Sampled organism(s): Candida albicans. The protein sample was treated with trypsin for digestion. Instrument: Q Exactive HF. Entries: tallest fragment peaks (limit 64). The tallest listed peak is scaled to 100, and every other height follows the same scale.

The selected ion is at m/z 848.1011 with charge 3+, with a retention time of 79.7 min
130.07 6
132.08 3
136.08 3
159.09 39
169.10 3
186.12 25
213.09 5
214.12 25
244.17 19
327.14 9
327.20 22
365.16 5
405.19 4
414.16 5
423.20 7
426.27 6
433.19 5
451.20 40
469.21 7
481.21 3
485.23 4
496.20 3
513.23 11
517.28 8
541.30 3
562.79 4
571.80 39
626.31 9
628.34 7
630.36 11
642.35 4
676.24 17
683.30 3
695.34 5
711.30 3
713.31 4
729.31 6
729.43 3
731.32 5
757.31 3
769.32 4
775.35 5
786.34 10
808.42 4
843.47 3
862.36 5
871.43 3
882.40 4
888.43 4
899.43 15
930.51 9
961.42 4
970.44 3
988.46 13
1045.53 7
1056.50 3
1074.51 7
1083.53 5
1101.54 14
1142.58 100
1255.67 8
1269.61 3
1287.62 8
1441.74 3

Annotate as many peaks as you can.
- y2 +PK, 244.17
- y4 +C[Carbamidomethyl]I, 517.28
- y5 +I, 630.36
- y6 +V, 729.43
- y7 +N, 843.47
- y8 +S, 930.51
- y9 +D, 1045.53
- y10 +P, 1142.58
- y10 2+, 571.80
- y11 +I, 1255.67
- y11 2+, 628.34
- y12 +W, 1441.74
- b2 +NV, 214.12
- b3 +I, 327.20
- b4 +V, 426.27
- b5 +D, 541.30
- b6 +T, 642.35
- b10, 988.46
- b11 +L, 1101.54
- b12 +W, 1287.62
- y10-H2O 2+, 562.79
- b10-H2O, 970.44
- b11-H2O, 1083.53
- b12-H2O, 1269.61
- a2, 186.12
- int(PD), 213.09
- int(PDSN), 414.16
- int(PDSNV), 513.23
- int(PDSNVI), 626.31
- immonium W, 159.09

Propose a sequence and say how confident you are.
NVIVDTGSSDLWIPDSNVIC[Carbamidomethyl]IPK
Est. probability: 99%
Close rivals: none close

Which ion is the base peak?
m/z 1142.58 is assigned as y10, that is, the last 10 residues (PDSNVICIPK), charge 1+.